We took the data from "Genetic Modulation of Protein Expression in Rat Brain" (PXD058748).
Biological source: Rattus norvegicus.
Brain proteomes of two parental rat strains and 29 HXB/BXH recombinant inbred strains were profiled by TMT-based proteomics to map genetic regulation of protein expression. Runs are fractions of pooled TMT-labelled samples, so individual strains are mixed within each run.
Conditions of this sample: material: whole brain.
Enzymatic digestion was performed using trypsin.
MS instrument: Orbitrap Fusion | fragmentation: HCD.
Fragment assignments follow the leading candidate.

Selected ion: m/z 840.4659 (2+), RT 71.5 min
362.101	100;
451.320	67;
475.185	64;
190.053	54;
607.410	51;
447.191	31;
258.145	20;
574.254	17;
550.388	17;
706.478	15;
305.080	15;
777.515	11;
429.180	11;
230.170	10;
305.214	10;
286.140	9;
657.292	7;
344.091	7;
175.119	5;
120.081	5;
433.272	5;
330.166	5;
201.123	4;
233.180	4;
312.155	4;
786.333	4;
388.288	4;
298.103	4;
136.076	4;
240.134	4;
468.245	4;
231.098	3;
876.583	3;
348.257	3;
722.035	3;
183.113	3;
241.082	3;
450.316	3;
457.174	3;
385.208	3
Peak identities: y1 +K[+304.2071] (451.320) | y2 +V (550.388) | y3 +G (607.410) | y4 +V (706.478) | y5 +A (777.515) | y6 +V (876.583) | b1 +[+42.0106]-M[+15.9949] (190.053) | b2 +D (305.080) | b3 +G (362.101) | b4 +I (475.185) | b5 +V (574.254) | b2-CH4SO (241.082) | b3-CH4SO (298.103) | b3-H2O (344.091) | b4-H2O (457.174) | b6-H2O (657.292) | b7-H2O (786.333) | a4 (447.191) | internal VT-H2O (183.113) | internal VT (201.123) | internal TE (231.098) | internal DGI (286.140) | internal VTE-H2O (312.155) | internal VTE (330.166) | internal DGIV (385.208) | tag ion (305.214)
Sequence: [+42.0106]-M[+15.9949]DGIVTEVAVGVK[+304.2071]
Chance of being right: 99%
Other contenders: none
Modifications: acetylation on the N-terminus, oxidation on M1 and a TMTpro tag on K13
Molecular formula: C67[13C]7H127N15[15N]2O24S
Intensity explained: 86%
Bond coverage: 11 of 12
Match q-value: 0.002
Source protein: Polypyrimidine tract-binding protein 2 (Ptbp2, Q66H20)
Location: 1-13
Species: Rattus norvegicus
Order taken from the database: T6-E7